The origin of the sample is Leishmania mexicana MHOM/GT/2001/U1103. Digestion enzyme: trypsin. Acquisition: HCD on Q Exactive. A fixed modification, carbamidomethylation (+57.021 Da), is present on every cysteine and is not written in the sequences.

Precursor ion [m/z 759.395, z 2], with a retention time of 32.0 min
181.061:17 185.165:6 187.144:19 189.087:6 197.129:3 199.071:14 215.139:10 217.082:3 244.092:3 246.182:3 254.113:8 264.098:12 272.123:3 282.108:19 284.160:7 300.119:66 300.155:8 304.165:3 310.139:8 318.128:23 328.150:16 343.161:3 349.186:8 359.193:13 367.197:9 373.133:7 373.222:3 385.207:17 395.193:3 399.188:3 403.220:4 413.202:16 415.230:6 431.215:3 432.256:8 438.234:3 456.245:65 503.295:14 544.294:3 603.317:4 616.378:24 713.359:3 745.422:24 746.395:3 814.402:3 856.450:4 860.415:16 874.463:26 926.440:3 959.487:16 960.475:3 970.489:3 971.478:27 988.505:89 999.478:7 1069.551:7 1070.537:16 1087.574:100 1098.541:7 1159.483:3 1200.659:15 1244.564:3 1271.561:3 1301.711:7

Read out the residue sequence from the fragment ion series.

The precursor at m/z 759.395 with charge 2+ has a neutral mass of 1516.775 Da.

We read the y series from the C-terminus, starting from water plus a proton (19.018):
y(n) 432.256: +413.238 = a gap (residues unknown)
y(n) 503.295: +71.039 = A
y(n) 616.378: +113.083 = L/I
y(n) 745.422: +129.044 = E
y(n) 874.463: +129.041 = E
y(n) 988.505: +114.042 = N
y(n) 1087.574: +99.069 = V
y(n) 1200.659: +113.085 = L/I
y(n) 1301.711: +101.052 = T
Gap between the last y ion and the whole peptide (MH+): 216.07 = a mass that would fit D + T, or E + S

Starting from a proton (1.007), the b series reads from the N-terminus:
b2 217.082: +216.075 = a mass that would fit D + T, or E + S
b3 318.128: +101.046 = T
b4 431.215: +113.087 = L/I

The steps fix [216.075 Da]TLVNEELA[413.238 Da], where a mass stands for residues that they leave open. L stands for leucine or isoleucine, which have the same mass.

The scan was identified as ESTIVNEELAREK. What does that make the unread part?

- ES: calculated 216.075, observed 216.075
- REK: calculated 413.239, observed 413.238
Its calculated mass is 1516.773 Da, and the precursor gives 1516.775.

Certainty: 99%
Marked peaks: {"432.256": "y3", "503.295": "y4", "616.378": "y5", "745.422": "y6", "874.463": "y7", "988.505": "y8", "1087.574": "y9", "544.294": "y9++", "1200.659": "y10", "1301.711": "y11", "217.082": "b2", "318.128": "b3", "431.215": "b4", "415.230": "y3-NH3", "856.450": "y7-H2O", "970.489": "y8-H2O", "971.478": "y8-NH3", "1070.537": "y9-NH3", "199.071": "b2-H2O", "300.119": "b3-H2O", "413.202": "b4-H2O", "189.087": "a2", "403.220": "a4", "187.144": "TI-CO internal", "197.129": "TI-H2O internal", "215.139": "TI internal", "244.092": "NE internal", "343.161": "VNE internal", "373.133": "NEE internal", "456.245": "IVNE internal"}